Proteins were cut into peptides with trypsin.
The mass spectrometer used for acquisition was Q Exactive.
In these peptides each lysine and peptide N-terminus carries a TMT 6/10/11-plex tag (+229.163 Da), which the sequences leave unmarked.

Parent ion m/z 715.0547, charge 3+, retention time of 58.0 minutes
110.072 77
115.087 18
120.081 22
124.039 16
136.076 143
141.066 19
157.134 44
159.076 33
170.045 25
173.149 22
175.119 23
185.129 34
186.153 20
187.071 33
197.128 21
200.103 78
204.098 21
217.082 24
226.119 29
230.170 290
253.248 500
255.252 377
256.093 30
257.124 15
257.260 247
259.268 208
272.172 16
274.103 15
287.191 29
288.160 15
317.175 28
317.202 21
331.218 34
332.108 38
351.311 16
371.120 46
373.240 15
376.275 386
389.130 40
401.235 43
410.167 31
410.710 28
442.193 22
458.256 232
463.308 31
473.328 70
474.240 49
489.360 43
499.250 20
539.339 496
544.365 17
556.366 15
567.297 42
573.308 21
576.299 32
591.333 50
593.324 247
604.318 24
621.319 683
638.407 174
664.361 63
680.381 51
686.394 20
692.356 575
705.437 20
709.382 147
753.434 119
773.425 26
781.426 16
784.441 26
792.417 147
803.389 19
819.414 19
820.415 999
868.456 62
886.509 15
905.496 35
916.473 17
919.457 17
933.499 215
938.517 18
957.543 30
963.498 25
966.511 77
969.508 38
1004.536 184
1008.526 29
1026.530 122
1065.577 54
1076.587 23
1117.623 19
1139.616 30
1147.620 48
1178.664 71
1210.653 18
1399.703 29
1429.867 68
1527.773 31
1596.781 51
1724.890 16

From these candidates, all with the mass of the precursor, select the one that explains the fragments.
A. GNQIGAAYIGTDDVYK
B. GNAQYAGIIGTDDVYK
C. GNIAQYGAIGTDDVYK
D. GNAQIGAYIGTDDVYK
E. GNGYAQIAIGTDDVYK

Choice E (GNGYAQIAIGTDDVYK).

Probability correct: 0.99
Annotation: 820.42 -> b6; 621.32 -> b4; 692.36 -> b5; 539.34 -> y2; 376.28 -> y1; 230.17 -> tag ion; 593.32 -> a4; 458.26 -> b3; 933.50 -> b7; 1004.54 -> b8; 638.41 -> y3; 709.38 -> parent-NH3 3+; 792.42 -> a6; 136.08 -> imm Y; 1026.53 -> y7; 753.43 -> y4; 200.10 -> int AQ; 664.36 -> a5; 868.46 -> y5; 157.13 -> int IA-CO; 401.24 -> b2; 389.13 -> int GTDD; 332.11 -> int TDD; 969.51 -> y6; 185.13 -> int IA; 159.08 -> int GT; 256.09 -> int GTD-H2O; 1139.62 -> y8; 1008.53 -> y7-H2O; 287.19 -> b1; 217.08 -> int TD; 141.07 -> int GT-H2O; 803.39 -> b6-NH3; 1117.62 -> b9; 1210.65 -> y9; 916.47 -> b7-NH3; 1724.89 -> y14-H2O; 373.24 -> a2; 274.10 -> int GTD
Likely also present: TPYPSSTIAHDQSLPQLSSEIK (4+, m/z 715.14): 489.36 -> y2; 591.33 -> b3; 705.44 -> y4; 963.50 -> b7; 1076.59 -> b8; 1147.62 -> b9; 1399.70 -> b11; 1527.77 -> b12